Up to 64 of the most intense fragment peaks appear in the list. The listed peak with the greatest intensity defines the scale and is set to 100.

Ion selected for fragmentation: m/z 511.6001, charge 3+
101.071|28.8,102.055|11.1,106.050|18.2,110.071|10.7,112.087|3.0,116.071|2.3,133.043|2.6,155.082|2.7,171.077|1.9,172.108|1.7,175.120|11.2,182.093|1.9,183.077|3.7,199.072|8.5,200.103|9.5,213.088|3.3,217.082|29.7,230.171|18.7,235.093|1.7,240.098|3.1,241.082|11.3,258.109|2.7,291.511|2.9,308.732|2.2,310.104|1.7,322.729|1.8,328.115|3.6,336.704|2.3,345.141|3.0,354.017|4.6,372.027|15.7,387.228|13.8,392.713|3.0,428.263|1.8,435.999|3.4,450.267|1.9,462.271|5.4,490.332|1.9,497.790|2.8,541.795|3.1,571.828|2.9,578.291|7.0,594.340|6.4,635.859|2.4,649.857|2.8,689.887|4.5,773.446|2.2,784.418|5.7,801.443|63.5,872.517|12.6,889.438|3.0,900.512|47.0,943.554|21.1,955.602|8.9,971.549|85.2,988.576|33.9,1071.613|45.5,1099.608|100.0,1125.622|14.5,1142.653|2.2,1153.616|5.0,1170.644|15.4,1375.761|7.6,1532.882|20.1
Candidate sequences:
#1 [TMT6plex]-RTGQEVAQAQES, very high, 99%
Modified residues: a TMT 6/10/11-plex tag on the N-terminus; Backbone bonds with an ion: 8 of 11; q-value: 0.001; Observed mass: 1531.778 Da; Stretches of unproven order: R1-Q4
Annotated peaks: 101.071 [immonium Q]; 102.055 [immonium E]; 106.050 [y(1)]; 112.087 [immonium R-NH3]; 172.108 [AQ-CO internal]; 200.103 [AQ internal]; 217.082 [y(2)-H2O]; 230.171 [intact tag]; 235.093 [y(2)]; 240.098 [QE-H2O internal]; 258.109 [QE internal]; 336.704 [b(4)(2+)]; 345.141 [y(3)-H2O]; 392.713 [b(5)-NH3(2+)]; 541.795 [b(8)-NH3(2+)]; 649.857 [b(10)(2+)]; 773.446 [a(5)]; 784.418 [b(5)-NH3]; 801.443 [b(5)]; 872.517 [a(6)]; 900.512 [b(6)]; 943.554 [a(7)]; 971.549 [b(7)]; 1071.613 [a(8)]; 1099.608 [b(8)]; 1142.653 [a(9)]; 1153.616 [b(9)-NH3]; 1170.644 [b(9)]

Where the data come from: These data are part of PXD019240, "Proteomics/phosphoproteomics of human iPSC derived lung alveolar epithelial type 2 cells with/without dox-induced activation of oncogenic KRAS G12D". Organism of origin: Homo sapiens. Sample conditions: strain: iPSC line with NKX2-1 GFP and SFTPC tdTomato reporters; material: iPSC-derived alveolar epithelial type 2 cells; genotype: doxycycline-inducible KRAS G12D in AAVS1; extract: whole proteome; tmt mix: doxycycline vs vehicle. Protease used: trypsin. MS used: Q Exactive HF-X. Fragments with a clear isotope pattern were recalculated as singly charged ions.